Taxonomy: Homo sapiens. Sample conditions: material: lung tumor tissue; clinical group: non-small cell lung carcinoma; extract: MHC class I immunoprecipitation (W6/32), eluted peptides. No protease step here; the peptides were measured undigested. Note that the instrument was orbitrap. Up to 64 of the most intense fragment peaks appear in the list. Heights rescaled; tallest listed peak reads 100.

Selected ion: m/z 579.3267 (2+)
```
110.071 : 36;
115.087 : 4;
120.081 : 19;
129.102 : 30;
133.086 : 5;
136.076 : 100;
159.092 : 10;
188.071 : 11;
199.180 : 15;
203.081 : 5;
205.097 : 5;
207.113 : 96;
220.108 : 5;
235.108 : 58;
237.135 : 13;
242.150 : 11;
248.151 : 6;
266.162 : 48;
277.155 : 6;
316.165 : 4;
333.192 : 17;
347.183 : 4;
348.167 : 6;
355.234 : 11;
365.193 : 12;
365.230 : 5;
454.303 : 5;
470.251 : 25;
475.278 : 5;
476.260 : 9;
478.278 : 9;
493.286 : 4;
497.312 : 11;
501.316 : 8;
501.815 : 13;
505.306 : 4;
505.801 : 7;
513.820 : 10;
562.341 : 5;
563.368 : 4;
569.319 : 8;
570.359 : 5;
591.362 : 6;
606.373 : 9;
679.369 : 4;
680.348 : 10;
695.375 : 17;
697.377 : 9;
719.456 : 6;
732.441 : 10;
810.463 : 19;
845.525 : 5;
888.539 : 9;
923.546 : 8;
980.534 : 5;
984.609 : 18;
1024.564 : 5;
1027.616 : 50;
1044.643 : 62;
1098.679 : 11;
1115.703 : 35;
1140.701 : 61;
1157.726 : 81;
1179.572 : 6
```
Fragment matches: {"205.097": "y1", "333.192": "y2", "470.251": "y3", "569.319": "y4", "697.377": "y5", "810.463": "y6", "923.546": "y7", "235.108": "b2", "316.165": "y2-NH3", "680.348": "y5-NH3", "207.113": "a2", "355.234": "internal-LIQ", "365.193": "internal-QVH", "365.230": "internal-VHK", "454.303": "internal-LIQV", "478.278": "internal-IQVH", "493.286": "internal-QVHK", "110.071": "imm(H)", "136.076": "imm(Y)", "159.092": "imm(W)"}
Interpretation: AYLIQVHKW
ID confidence: almost certain, 99%
PTMs: none | Molecular formula: C57H84N14O12 | Theoretical neutral mass: 1156.6393 Da | Order taken from the database: A1-Y2